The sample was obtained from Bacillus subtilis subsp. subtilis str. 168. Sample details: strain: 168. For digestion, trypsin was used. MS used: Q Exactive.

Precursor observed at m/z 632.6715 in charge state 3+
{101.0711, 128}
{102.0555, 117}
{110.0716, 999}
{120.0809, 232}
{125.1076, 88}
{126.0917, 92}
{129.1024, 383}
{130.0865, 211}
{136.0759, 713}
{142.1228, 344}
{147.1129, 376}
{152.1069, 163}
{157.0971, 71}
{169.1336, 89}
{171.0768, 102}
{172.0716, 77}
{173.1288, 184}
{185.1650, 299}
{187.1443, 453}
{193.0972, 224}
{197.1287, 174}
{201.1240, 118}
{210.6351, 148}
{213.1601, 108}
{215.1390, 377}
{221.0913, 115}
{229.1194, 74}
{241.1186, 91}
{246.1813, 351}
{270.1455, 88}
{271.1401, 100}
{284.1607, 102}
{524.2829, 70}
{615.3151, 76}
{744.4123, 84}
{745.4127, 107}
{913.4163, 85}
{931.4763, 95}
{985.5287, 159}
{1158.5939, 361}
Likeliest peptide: not identified
Observed mass: 1894.993 Da